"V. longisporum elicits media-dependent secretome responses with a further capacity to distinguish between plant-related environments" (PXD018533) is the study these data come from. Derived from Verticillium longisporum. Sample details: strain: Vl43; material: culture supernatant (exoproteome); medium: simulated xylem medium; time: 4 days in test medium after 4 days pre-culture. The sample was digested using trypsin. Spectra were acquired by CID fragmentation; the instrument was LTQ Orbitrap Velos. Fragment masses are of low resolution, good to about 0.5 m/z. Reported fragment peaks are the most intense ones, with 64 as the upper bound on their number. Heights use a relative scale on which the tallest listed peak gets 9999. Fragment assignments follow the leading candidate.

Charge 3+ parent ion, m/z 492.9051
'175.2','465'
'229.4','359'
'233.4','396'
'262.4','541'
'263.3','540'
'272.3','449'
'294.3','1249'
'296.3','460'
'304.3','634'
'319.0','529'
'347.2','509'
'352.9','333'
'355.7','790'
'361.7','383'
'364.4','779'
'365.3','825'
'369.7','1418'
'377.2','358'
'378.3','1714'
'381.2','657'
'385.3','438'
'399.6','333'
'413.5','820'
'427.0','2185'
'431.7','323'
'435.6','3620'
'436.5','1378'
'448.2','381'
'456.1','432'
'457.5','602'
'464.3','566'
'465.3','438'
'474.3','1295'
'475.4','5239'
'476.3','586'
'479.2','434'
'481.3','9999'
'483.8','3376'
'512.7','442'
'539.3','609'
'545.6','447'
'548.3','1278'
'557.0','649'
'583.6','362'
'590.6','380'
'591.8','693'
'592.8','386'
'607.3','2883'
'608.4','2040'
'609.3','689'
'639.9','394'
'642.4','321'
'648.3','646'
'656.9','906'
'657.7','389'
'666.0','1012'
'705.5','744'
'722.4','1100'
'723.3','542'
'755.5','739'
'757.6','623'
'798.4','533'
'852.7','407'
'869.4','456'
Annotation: y2 +FK = 294.3; y3 +A = 365.3; y6 +NGA = 607.3; y6++ = 304.3; y7 +D = 722.4; y7++ = 361.7; y12+++ = 474.3; b3 +GHW = 381.2; b6 +LNF = 755.5; b6++ = 378.3; b12++ = 666.0; y5-H2O = 475.4; b12-H2O++ = 656.9; b7-H2O++ or y8-NH3++ = 427.0; y8++ or b7++ = 435.6; y7 M+1 = 723.3
Top candidate: GHWLNFDNGAAFK
Posterior probability: 0.99
PTMs: none
Elemental formula: C69H93N19O18
Calculated mass: 1475.6946 Da
Precursor error: -0.8 ppm
Matched intensity: 38%
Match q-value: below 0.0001
Observed mass: 1475.693 Da
Order taken from the database: H2-W3, L4-F6, N8-A10